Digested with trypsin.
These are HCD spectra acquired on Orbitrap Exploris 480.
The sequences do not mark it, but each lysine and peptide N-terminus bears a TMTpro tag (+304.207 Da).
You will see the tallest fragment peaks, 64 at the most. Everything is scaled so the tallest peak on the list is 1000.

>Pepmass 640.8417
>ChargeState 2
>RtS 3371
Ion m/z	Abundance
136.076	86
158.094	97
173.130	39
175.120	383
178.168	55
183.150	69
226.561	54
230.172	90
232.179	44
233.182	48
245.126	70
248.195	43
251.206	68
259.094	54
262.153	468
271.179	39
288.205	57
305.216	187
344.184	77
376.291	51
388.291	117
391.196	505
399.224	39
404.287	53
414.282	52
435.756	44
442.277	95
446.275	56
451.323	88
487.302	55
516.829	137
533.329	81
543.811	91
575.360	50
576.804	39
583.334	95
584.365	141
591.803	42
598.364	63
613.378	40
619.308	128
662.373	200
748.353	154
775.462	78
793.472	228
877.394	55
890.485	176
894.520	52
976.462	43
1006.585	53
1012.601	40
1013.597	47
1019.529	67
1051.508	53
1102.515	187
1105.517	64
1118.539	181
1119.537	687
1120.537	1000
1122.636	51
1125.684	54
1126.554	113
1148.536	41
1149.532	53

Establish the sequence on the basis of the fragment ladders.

Charge 2+ and m/z 640.8417 put the neutral mass of the precursor at 1279.669 Da.

y series, C-terminal end first, starting from the mass of water plus a proton (19.018):
y1 175.120: +156.102 = R
y2 262.153: +87.033 = S
y3 391.196: +129.043 = E
y5 619.308: +228.112 = a gap that could be D + L/I, or E + V, or M + P
y6 748.353: +129.045 = E
y7 877.394: +129.041 = E
Intact peptide (MH+) less the final y ion: 403.28 = V with the terminal +304.21

From a start of one proton (1.007), the b ions read from the N-terminal end:
b1 404.287: +403.280 = V with the terminal +304.21
b2 533.329: +129.042 = E
b3 662.373: +129.044 = E
b4 775.462: +113.089 = L/I
b5 890.485: +115.023 = D
b6 1019.529: +129.044 = E
How far from the last b ion to MH+ minus water? 243.14 = a gap that could be R + S

matched_peptide = VEELDESR; calculated_mass = 1279.658 Da. The mass differences alone cannot distinguish L from I.

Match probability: 99%
Ions assigned: {"y1-NH3": 158.094, "y1": 175.120, "y2-NH3": 245.126, "y2": 262.153, "cleaved tag": 305.216, "a1": 376.291, "y3": 391.196, "b1": 404.287, "b2": 533.329, "y5": 619.308, "b3": 662.373, "y6": 748.353, "b4": 775.462, "y7": 877.394, "b5": 890.485, "b6": 1019.529}